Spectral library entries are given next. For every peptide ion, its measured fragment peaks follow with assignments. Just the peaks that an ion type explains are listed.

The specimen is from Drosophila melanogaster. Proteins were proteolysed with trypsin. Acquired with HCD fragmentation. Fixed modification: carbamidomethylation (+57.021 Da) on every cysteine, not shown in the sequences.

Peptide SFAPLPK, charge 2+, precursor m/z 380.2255
672.411  3 y6, 525.342  35 y5, 454.305  19 y4, 357.252  4 y3, 306.145  2 b3
282.183  2 internal APL, 244.167  78 y2, 235.109  28 b2, 226.156  12 y2-H2O, 219.114  2 internal FA
211.145  4 internal PL, 207.114  100 a2, 191.119  4 internal FA-CO, 183.150  6 internal PL-CO, 169.098  7 internal AP
147.113  18 y1, 141.103  5 internal AP-CO, 130.087  9 y1-NH3, 129.103  57 y1-H2O, 120.082  41 immonium F
101.108  4 immonium K
Reliability: secure

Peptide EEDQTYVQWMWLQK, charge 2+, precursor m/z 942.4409
1382.688  36 y10, 1281.652  41 y9, 1118.588  69 y8, 1019.521  71 y7, 1002.495  42 y7-NH3
891.461  53 y6, 705.378  47 y5, 585.217  36 b5-H2O, 574.336  100 y4, 504.212  17 internal WMW
428.232  18 internal WLQ, 388.257  48 y3, 373.135  21 internal EDQ, 356.110  30 b3-H2O, 345.141  17 internal DQT
327.132  17 internal DQT-H2O, 275.173  33 y2, 258.146  51 y2-NH3, 257.162  24 y2-H2O, 244.094  46 internal DQ
242.151  13 internal LQ, 241.083  32 b2-H2O, 231.098  19 a2, 228.135  19 internal VQ, 216.099  14 internal DQ-CO
159.093  28 immonium W, 147.113  39 y1, 136.077  33 immonium Y, 130.087  21 y1-NH3, 129.103  38 y1-H2O
104.054  14 immonium M, 102.056  23 a1, 101.072  28 immonium Q
Reliability: secure